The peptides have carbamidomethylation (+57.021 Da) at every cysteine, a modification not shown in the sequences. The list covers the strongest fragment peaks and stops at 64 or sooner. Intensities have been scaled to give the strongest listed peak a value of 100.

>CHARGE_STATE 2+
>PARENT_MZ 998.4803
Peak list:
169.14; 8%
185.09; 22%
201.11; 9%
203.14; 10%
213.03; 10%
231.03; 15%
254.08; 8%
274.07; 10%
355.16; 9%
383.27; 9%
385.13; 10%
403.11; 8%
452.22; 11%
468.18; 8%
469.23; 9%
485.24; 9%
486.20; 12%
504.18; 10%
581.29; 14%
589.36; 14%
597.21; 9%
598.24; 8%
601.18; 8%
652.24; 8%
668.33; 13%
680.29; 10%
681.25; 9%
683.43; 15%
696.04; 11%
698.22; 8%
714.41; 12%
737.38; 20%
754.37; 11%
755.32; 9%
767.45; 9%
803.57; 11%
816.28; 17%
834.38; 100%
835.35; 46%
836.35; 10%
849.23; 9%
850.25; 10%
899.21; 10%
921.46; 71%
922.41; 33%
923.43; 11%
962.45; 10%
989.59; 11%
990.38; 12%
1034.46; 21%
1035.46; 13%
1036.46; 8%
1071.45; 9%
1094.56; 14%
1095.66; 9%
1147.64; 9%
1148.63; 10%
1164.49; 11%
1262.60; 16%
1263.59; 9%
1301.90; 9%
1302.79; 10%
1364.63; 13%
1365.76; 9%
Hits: {"TESGEETDLISPPQEEVK(+8)": 0.99}
Chemical formula: C77[13C]6H134N18[15N]2O36 | Calculated mass: 1994.9412 Da | Explained intensity: 49% | Bonds covered: 10 of 17 | Source protein: Trans-Golgi network integral membrane protein 2 (TGOLN2, O43493) | Location: 296-313 | Taxon: Homo sapiens
Ions assigned: 203.14 is a2 | 213.03 is b2-H2O | 231.03 is b2 | 254.08 is y2 | 383.27 is y3 | 486.20 is b5-H2O | 504.18 is b5 | 737.38 is y6 | 834.38 is y7 | 835.35 is y7 iso1 | 849.23 is b8 | 921.46 is y8 | 922.41 is y8 iso1 | 962.45 is b9 | 989.59 is precursor-H2O 2+ | 1034.46 is y9 | 1035.46 is y9 iso1 | 1147.64 is y10 | 1262.60 is y11 | 1263.59 is y11 iso1

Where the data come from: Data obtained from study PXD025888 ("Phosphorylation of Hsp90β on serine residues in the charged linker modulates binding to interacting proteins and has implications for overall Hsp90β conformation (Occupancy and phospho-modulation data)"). Source organism: Homo sapiens. The experiment used Orbitrap Fusion as its mass spectrometer. MS2 resolution: low (0.5 m/z tolerance).